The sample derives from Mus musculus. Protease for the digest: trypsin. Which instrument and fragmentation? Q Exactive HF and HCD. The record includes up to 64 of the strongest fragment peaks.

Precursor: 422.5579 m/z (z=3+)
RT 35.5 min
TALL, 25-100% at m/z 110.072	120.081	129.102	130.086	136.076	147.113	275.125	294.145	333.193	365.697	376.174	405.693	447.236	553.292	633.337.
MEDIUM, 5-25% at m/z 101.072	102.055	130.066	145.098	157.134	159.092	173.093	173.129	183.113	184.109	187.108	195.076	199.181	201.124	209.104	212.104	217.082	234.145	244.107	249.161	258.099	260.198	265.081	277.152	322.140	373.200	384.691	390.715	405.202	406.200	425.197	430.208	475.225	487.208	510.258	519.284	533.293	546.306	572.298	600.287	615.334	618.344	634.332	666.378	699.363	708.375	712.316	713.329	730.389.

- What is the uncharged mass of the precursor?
  Multiplying (m/z − 1.00728) by 3 gives a neutral mass of 1264.652 Da.

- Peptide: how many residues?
  A total of 10 residues.

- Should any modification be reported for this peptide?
  No reportable modification.

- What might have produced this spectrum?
  HHPDLIFCRK (98%)

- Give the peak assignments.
  147.113 -> y1; 129.102 -> y1-H2O; 553.292 -> y4; 110.072 -> H immonium; 633.337 -> precursor++; 130.086 -> y1-NH3; 275.125 -> b2; 120.081 -> F immonium; 600.287 -> b5; 487.208 -> b4; 244.107 -> b4++; 666.378 -> y5; 572.298 -> a5; 277.152 -> y4++

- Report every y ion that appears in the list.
  y1, y4 and y5.

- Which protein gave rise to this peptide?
  PHD finger-like domain-containing protein 5A (Phf5a, P83870), residues 4 to 13.